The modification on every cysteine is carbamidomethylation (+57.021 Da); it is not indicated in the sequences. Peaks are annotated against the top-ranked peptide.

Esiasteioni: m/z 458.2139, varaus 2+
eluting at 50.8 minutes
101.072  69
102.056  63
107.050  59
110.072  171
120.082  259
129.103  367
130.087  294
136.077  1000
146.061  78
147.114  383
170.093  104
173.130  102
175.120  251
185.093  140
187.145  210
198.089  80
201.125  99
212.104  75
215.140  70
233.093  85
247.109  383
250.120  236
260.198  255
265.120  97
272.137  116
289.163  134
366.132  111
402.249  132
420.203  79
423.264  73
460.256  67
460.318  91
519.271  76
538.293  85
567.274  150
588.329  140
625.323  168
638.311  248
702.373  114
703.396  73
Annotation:
mz,ion
175.120,y1
289.163,y2
420.203,y3
567.274,y4
638.311,y5
272.137,y2-NH3
250.120,a2
120.082,F immonium
136.077,Y immonium
Sequence: NYAFMNR
Estimated confidence: secure
Modified residues: none | Calculated mass: 914.4069 Da | Precursor error: +7.0 ppm | Measured neutral mass: 914.413 Da | Order not shown by the fragments: N1-Y2

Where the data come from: Sample from Candida albicans. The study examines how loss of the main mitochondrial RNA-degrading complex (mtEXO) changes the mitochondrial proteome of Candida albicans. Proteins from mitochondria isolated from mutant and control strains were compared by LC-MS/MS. Recorded for this sample: material: isolated mitochondria; extract: FASP trypsin digest. Proteolysis was carried out with trypsin. Which instrument and fragmentation? LTQ Orbitrap Elite and HCD.